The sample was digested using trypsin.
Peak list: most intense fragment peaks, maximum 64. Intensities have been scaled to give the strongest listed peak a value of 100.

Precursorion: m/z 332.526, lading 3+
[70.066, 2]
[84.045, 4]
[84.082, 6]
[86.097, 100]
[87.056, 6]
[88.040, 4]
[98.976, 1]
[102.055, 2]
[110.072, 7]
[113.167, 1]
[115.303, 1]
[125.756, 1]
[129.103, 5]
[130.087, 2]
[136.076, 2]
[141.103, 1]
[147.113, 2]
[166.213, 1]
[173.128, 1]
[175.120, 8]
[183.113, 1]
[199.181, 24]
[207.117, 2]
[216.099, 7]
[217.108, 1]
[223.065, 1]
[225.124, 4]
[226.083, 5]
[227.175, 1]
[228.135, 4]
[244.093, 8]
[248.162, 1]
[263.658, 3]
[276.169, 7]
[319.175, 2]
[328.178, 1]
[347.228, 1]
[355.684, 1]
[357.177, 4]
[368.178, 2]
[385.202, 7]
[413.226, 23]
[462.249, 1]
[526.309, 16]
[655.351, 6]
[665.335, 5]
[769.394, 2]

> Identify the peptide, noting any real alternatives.
LINEIHTR
Reliability: 0.99

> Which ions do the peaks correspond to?
84.05 [imm E-H2O] | 86.10 [imm L/I] | 87.06 [imm N] | 102.06 [imm E] | 110.07 [imm H] | 175.12 [y1] | 199.18 [a2] | 207.12 [y3++] | 216.10 [int(NE-CO)] | 226.08 [int(NE-H2O)] | 227.18 [b2] | 228.14 [int(IN)] | 244.09 [int(NE)] | 263.66 [y4++] | 276.17 [y2] | 319.18 [y5-H2O++] | 328.18 [y5++] | 357.18 [int(INE)] | 385.20 [y6++] | 413.23 [y3] | 526.31 [y4] | 655.35 [y5] | 769.39 [y6]

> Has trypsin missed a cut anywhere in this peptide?
Zero missed sites.

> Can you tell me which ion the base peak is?
m/z 86.097 = imm L/I; the immonium ion of leucine or isoleucine.

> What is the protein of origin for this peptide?
Phosphoribosyltransferase (B0X56_04280, A0A2T6SR47, Helicobacter pylori), residues 32 to 39 (shared; other genes: 27).